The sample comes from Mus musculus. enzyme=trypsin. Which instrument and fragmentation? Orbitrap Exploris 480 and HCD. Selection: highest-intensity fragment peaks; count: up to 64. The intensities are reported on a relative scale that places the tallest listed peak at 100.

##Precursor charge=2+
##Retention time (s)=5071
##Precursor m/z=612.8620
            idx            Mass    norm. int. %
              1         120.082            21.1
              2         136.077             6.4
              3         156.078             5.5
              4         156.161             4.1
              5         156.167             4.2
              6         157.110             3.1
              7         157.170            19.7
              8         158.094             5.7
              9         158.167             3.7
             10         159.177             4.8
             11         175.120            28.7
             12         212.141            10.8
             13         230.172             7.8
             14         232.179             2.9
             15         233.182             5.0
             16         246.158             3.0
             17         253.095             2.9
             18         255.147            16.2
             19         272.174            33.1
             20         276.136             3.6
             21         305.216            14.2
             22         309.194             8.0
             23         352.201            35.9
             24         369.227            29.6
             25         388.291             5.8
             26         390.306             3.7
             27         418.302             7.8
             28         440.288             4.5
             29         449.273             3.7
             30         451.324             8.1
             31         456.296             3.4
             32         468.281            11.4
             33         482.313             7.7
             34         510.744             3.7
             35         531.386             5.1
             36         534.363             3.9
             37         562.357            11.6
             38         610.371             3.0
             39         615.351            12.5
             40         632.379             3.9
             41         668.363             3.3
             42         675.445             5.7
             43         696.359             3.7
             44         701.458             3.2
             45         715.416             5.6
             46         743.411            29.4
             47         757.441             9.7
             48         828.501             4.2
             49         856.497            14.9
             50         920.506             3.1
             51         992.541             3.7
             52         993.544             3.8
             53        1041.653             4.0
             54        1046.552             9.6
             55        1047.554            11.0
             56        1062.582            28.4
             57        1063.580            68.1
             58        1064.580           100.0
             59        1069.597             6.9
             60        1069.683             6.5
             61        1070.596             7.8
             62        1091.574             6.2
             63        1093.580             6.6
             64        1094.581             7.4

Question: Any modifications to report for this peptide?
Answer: Yes; a TMTpro tag on the N-terminus.

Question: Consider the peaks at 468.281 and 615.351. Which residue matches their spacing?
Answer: Observed difference: 147.070. Matching residue: phenylalanine (F). Residue mass: 147.068.

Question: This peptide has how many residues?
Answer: Number of residues: 7.

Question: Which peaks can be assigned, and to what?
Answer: 175.120 is y1 +R | 272.174 is y2 +P | 369.227 is y3 +P | 482.313 is y4 +L | 610.371 is y5 +Q | 757.441 is y6 +F | 468.281 is b1 +[TMTpro]-Y | 615.351 is b2 +F | 743.411 is b3 +Q | 856.497 is b4 +L | 157.110 is y1-H2O | 158.094 is y1-NH3 | 255.147 is y2-NH3 | 352.201 is y3-NH3 | 440.288 is a1 | 715.416 is a3 | 828.501 is a4 | 120.082 is F immonium | 136.077 is Y immonium | 305.216 is whole tag

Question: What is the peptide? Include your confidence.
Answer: [TMTpro]-YFQLPPR, 0.99

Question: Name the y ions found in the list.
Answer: y1, y2, y3, y4, y5 and y6.

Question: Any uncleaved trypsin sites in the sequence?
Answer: The peptide contains none.